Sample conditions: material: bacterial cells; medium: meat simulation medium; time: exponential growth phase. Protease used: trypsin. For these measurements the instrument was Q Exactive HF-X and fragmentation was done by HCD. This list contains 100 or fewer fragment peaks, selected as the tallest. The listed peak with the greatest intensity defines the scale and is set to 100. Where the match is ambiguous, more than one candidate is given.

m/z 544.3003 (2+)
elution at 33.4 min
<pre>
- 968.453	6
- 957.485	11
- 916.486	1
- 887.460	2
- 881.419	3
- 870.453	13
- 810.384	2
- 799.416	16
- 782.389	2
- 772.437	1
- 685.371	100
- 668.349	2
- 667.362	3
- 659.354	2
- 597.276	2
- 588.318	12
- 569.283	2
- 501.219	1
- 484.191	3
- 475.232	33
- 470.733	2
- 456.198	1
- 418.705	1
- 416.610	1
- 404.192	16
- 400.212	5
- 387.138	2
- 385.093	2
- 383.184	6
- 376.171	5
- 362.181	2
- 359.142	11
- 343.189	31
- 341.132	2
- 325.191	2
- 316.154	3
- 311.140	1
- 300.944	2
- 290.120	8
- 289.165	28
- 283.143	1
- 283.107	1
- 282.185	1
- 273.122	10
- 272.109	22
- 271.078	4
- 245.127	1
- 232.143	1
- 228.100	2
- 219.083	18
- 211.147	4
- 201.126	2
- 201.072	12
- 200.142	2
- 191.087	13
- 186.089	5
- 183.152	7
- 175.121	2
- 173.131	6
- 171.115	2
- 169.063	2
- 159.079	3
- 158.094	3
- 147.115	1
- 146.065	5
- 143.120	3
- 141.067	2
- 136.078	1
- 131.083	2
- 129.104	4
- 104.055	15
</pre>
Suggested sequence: SLDLAQNAQK - 0.90
Theoretical neutral mass: 1086.5669 Da
Mass error: +17.6 ppm
Explained intensity: 7%
Cleavages seen: 5 of 9
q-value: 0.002
Precursor neutral mass: 1086.586 Da
Order not shown by the fragments: S1-L2, Q6-Q9
Peak labels:
129.104 y1-H2O
147.115 y1
173.131 a2
201.126 b2
316.154 b3
588.318 y5
659.354 y6
772.437 y7
887.460 y8